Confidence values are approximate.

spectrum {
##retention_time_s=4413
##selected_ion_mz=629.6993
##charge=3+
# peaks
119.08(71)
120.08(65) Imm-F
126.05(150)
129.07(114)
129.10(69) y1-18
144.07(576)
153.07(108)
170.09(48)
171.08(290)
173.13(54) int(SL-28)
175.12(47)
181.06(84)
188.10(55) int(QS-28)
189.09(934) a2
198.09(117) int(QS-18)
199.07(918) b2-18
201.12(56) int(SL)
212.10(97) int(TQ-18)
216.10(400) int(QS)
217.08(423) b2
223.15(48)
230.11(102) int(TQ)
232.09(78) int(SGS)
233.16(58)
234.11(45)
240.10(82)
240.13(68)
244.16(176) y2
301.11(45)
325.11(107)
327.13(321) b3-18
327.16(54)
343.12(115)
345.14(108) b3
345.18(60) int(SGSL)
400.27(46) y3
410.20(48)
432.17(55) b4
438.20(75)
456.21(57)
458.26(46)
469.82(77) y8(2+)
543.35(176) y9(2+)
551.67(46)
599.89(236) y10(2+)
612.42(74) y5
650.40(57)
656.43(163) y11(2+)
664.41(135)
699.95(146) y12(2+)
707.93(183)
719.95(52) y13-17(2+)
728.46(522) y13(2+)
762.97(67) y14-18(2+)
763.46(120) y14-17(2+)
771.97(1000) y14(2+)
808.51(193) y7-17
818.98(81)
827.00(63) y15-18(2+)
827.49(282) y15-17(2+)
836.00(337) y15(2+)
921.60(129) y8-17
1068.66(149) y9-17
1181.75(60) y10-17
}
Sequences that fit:
#1 DTQSGSLLFIGRLVRPK | near certain, 99%
Mods: none | Calculated mass: 1886.0738 Da | Precursor error: +1.2 ppm | Explained intensity: 74% | Backbone bonds with an ion: 11 of 16 | Source protein: Serpin H1 (SERPINH1, P50454) | Observed mass: 1886.076 Da | Order not shown by the fragments: D1-T2, I10-R12, L13-V14, P16-K17

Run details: The sample is from Homo sapiens. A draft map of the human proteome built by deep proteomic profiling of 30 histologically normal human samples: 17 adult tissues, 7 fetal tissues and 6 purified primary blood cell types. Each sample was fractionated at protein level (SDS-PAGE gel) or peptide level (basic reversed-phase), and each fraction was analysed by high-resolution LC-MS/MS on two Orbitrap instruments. Conditions of this sample: clinical group: histologically normal; time: adult; material: rectum; extract: basic reversed-phase peptide fractionation; method: basic reversed-phase fractionation, LTQ Orbitrap Elite; fraction: 11. Cleaved with trypsin. Fragmentation method: HCD.